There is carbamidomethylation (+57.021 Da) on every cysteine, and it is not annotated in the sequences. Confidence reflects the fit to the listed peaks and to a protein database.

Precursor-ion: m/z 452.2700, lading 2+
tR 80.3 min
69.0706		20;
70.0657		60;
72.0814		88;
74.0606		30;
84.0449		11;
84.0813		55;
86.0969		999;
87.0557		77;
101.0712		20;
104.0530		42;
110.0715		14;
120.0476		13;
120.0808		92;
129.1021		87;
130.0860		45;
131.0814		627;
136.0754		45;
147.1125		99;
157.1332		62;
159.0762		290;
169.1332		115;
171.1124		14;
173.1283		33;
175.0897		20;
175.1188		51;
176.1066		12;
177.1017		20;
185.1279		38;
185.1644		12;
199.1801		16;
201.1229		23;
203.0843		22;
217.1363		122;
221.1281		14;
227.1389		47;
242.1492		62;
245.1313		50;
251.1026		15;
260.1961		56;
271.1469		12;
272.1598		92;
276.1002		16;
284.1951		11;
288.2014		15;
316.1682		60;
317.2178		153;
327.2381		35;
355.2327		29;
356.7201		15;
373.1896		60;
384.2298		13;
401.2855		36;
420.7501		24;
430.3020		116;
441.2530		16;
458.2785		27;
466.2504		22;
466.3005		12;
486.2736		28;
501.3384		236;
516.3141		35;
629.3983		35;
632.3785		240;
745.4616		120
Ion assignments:
86.0969,imm. L/I
131.0814,a2
159.0762,b2
632.3785,y6
501.3384,y5
317.2178,y3
217.1363,internal LM-CO
745.4616,y7
430.3020,y4
147.1125,y1
272.1598,b3
129.1021,y1-H2O
242.1492,internal ALG
157.1332,internal AL-CO
373.1896,internal MALG
316.1682,internal ALM
260.1961,y2
84.0813,imm. K-NH3
245.1313,internal LM
130.0860,y1-NH3
104.0530,imm. M
185.1279,internal AL
355.2327,internal ALGL
203.0843,internal MA
175.0897,internal MA-CO
171.1124,internal LG
284.1951,internal LGL
Proposed peptide: SALMALGLK
Match probability: 99%
Mods: none | Formula: C40H74N10O11S | Calculated monoisotopic mass: 902.5259 Da | Cleavages seen: 7 of 8 | Source protein: Splicing factor 3a, subunit 3 (sf3a3, A0A8P4KGS1) | Protein's organism: Dicentrarchus labrax | Neutral mass: 902.525 Da

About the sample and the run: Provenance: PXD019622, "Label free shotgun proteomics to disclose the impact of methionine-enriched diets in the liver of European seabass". Taxonomy: Dicentrarchus labrax. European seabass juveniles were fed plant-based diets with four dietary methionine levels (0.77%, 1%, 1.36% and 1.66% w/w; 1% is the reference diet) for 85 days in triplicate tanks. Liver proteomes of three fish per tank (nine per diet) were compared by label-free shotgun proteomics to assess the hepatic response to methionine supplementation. Recorded for this sample: material: liver; time: 85 days of feeding. The peptides come from proteins digested with trypsin. The spectra were recorded on Q Exactive.